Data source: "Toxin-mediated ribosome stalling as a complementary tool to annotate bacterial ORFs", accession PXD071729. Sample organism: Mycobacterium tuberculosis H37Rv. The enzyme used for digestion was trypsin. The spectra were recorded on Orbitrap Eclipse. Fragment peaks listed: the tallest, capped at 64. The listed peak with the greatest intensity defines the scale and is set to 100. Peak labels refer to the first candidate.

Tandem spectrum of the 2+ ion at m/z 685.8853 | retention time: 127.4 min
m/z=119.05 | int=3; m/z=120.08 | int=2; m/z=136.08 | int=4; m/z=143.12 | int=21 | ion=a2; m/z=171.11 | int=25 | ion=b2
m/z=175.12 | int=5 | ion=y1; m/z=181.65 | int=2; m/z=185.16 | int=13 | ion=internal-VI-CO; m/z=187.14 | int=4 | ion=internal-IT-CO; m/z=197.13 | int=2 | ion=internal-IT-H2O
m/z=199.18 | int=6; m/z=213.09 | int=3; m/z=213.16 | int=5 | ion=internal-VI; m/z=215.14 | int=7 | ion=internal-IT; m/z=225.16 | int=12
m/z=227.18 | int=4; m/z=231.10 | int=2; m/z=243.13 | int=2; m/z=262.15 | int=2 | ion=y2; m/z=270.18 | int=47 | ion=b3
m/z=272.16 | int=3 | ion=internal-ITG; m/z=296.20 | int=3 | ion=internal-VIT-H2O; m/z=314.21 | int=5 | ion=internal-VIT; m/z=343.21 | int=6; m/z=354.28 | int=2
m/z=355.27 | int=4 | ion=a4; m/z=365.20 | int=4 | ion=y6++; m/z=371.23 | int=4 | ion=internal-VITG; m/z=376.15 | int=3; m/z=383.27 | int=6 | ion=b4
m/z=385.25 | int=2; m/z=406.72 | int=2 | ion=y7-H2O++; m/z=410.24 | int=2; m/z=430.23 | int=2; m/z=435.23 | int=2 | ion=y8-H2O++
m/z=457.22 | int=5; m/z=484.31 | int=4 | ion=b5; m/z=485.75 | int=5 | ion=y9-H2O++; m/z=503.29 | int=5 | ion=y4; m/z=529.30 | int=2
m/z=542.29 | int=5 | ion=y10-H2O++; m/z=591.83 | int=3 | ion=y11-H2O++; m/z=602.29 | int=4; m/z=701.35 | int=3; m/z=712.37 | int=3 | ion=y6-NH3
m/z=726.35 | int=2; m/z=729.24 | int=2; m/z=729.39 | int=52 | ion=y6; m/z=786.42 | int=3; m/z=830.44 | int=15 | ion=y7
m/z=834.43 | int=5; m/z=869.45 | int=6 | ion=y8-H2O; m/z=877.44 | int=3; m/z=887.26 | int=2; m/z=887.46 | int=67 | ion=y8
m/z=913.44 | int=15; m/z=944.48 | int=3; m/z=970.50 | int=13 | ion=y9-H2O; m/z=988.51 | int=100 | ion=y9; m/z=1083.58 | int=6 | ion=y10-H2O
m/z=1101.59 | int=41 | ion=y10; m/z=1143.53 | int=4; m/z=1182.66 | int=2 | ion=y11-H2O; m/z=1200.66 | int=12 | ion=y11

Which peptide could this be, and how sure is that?
- AVVITGTPEQLSR (confidence 99%)

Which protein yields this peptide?
Probable fatty acid synthase Fas (Fatty acid synthetase) (fas, P95029), residues 235 to 247.

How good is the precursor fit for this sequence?
The calculated m/z is 685.8855, so the error is -0.4 ppm.